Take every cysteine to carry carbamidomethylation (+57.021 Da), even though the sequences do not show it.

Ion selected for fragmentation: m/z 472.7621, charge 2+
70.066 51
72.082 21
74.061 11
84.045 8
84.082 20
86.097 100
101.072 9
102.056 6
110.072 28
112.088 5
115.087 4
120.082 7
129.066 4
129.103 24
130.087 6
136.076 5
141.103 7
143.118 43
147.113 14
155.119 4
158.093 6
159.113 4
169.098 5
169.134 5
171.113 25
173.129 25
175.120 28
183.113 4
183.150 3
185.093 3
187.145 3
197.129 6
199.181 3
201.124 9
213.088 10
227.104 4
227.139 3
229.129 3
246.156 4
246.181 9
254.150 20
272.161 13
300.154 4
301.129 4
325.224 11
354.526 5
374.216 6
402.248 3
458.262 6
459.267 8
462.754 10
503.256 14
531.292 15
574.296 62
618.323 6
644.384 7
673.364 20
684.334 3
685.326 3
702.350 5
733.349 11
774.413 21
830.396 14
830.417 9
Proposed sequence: GLTVAEQAR
Confidence: 99%
Lower-ranked matches: none
PTMs: none
Chemical formula: C39H69N13O14
Theoretical neutral mass: 943.5087 Da
Matched intensity: 57%
Bonds covered: 7 of 8
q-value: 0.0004
Organism: Streptomyces rimosus
Neutral mass: 943.510 Da
Annotation:
70.066 51 n/a
72.082 21 immonium V
74.061 11 immonium T
84.045 8 immonium E-H2O
84.082 20 n/a
86.097 100 immonium L/I
101.072 9 immonium Q
102.056 6 immonium E
110.072 28 n/a
112.088 5 immonium R-NH3
115.087 4 n/a
120.082 7 n/a
129.066 4 n/a
129.103 24 n/a
130.087 6 n/a
136.076 5 n/a
141.103 7 n/a
143.118 43 a2
147.113 14 n/a
155.119 4 n/a
158.093 6 y1-NH3
159.113 4 n/a
169.098 5 n/a
169.134 5 n/a
171.113 25 b2
173.129 25 internal TV-CO
175.120 28 y1
183.113 4 internal TV-H2O
183.150 3 n/a
185.093 3 n/a
187.145 3 n/a
197.129 6 n/a
199.181 3 n/a
201.124 9 internal TV
213.088 10 n/a
227.104 4 n/a
227.139 3 n/a
229.129 3 y2-NH3
246.156 4 y2
246.181 9 n/a
254.150 20 b3-H2O
272.161 13 b3
300.154 4 internal VAE
301.129 4 n/a
325.224 11 n/a
354.526 5 n/a
374.216 6 y3
402.248 3 n/a
458.262 6 n/a
459.267 8 n/a
462.754 10 n/a
503.256 14 y4
531.292 15 n/a
574.296 62 y5
618.323 6 n/a
644.384 7 n/a
673.364 20 y6
684.334 3 n/a
685.326 3 n/a
702.350 5 n/a
733.349 11 n/a
774.413 21 y7
830.396 14 n/a
830.417 9 n/a

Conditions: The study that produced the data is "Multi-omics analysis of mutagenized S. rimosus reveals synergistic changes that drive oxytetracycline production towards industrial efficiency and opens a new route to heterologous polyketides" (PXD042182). The sample was taken from Streptomyces rimosus subsp. rimosus. Digestion enzyme: trypsin. The experiment used Q Exactive HF as its mass spectrometer. Fragments with a clear isotope pattern were recalculated as singly charged ions.